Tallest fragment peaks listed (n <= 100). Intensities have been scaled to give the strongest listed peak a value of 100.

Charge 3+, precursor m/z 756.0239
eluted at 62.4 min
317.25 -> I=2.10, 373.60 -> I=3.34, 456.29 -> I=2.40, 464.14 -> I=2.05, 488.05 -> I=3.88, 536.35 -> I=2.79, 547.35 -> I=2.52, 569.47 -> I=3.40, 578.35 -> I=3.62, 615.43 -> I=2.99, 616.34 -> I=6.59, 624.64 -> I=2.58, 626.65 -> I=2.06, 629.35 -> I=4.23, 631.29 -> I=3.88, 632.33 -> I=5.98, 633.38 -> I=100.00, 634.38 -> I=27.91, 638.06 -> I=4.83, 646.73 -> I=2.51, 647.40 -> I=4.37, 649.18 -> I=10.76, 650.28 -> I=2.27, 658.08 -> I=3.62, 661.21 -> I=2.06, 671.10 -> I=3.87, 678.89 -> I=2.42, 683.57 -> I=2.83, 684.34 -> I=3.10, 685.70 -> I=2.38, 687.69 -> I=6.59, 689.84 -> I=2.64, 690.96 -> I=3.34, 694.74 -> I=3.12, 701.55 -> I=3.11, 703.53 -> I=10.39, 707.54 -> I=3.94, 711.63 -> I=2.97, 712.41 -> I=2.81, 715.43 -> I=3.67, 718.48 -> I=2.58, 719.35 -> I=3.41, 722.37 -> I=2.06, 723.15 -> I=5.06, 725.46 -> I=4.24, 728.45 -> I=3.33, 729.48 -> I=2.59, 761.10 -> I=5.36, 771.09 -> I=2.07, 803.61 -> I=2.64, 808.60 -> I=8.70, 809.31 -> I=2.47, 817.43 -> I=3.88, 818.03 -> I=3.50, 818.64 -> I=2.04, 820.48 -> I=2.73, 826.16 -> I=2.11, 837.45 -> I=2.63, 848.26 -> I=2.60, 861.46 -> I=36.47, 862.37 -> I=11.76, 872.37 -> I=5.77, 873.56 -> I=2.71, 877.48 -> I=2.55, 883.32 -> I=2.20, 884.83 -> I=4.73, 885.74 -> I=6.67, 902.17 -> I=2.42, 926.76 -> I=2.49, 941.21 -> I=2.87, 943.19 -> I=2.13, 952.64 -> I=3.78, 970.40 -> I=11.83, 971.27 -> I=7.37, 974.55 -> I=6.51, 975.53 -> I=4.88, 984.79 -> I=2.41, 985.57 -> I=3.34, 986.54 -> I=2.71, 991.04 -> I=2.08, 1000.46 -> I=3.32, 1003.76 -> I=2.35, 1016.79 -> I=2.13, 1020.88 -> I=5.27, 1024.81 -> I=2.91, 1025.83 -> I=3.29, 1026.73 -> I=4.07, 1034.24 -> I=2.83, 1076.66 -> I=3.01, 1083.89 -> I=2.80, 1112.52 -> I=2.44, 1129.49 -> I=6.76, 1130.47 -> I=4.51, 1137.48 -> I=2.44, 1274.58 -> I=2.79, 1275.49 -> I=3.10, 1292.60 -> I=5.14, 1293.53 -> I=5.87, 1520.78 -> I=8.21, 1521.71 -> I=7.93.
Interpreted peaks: 536.35 (y4) | 633.38 (y5) | 861.46 (y7) | 974.55 (y8) | 715.43 (y11^2) | 464.14 (b4) | 578.35 (b5) | 649.18 (b6) | 837.45 (b8) | 1000.46 (b9) | 1129.49 (b10) | 1292.60 (b11) | 703.53 (b12^2) | 1520.78 (b13) | 616.34 (y5-NH3) | 728.45 (y6-H2O) | 631.29 (b6-H2O) | 632.33 (b6-NH3) | 719.35 (b7-NH3) | 1274.58 (b11-H2O) | 808.60 (b14-H2O^2) | 634.38 (y5 isotope) | 650.28 (b6 isotope) | 862.37 (y7 isotope) | 975.53 (y8 isotope) | 1130.47 (b10 isotope) | 1521.71 (b13 isotope)
Match: AYQTNASTYEYIDIPFQNK
Posterior probability: 99%
Formula: C103H148N24O34; Intensity explained: 55%; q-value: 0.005; Precursor neutral mass: 2265.050 Da

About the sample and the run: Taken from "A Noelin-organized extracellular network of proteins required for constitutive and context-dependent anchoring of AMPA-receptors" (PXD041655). The study covers Mus musculus and Rattus norvegicus. The sample: method: Orbitrap Elite, nanoLC-MS/MS, CID top-10, positive; genotype: wild type; treatment: affinity purification with anti-His-tag antibody. Protease: trypsin. How were the ions fragmented? By CID. Fragments were measured at unit resolution, so match them within 0.5 m/z.